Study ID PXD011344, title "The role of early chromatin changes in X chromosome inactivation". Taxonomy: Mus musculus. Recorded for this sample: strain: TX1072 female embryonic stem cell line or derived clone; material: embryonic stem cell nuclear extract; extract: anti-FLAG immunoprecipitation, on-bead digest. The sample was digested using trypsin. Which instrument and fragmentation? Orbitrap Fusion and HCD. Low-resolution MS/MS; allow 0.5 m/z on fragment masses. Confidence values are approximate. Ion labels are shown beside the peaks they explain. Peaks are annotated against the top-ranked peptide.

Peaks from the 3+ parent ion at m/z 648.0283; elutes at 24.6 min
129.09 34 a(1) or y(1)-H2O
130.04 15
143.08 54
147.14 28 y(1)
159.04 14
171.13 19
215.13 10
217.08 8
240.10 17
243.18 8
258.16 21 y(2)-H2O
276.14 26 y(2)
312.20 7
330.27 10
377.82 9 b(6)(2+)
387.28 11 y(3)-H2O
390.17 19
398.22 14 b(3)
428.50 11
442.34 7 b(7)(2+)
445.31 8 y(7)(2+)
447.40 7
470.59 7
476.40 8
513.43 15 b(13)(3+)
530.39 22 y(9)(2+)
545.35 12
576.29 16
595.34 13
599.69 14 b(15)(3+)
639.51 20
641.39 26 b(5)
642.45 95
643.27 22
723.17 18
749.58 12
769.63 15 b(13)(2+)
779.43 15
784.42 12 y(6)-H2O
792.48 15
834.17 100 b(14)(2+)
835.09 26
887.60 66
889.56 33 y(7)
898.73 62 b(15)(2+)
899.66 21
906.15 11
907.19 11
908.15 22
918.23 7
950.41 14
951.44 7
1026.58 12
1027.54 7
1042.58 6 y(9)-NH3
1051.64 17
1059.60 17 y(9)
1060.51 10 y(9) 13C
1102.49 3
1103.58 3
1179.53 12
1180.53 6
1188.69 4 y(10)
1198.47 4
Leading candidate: RLQKDLEGLSQRLEEK, 99%
Calculated monoisotopic mass: 1941.0643 Da; Explained intensity: 41%; Bonds covered: 8 of 15; Order not fixed by the main ion series: R1-Q3, K4-D5, G8-L9, S10-L13